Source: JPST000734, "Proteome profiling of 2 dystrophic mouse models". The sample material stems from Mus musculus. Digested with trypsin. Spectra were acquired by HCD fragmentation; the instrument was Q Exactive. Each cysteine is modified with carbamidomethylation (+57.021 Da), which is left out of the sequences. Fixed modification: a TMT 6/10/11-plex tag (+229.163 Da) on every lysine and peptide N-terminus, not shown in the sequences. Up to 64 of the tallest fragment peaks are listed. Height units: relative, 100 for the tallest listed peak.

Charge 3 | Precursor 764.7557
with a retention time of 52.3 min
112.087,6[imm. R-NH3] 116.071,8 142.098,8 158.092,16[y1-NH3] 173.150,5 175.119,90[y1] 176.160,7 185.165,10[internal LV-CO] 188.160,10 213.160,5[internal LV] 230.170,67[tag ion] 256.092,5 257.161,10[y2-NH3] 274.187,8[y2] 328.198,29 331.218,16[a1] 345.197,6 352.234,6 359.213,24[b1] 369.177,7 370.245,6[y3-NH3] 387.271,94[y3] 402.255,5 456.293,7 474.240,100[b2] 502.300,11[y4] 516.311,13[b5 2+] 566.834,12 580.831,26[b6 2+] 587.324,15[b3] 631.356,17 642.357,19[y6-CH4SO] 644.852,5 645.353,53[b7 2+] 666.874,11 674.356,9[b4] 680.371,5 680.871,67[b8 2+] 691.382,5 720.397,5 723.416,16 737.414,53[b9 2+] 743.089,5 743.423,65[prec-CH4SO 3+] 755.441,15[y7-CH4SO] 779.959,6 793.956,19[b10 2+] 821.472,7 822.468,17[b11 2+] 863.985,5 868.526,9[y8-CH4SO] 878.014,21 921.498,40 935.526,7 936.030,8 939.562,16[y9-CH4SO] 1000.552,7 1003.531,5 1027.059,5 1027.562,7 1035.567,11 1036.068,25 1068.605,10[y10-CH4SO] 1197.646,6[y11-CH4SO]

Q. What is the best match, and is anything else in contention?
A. EDISKEEALLGM(ox)DLVR (99%)

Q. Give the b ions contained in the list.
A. b1, b2, b3, b4, b5, b6, b7, b8, b9, b10 and b11.

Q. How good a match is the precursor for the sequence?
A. The m/z calculates to 764.7556, so the error is +0.2 ppm.

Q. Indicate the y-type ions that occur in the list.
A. y1, y2, y3 and y4.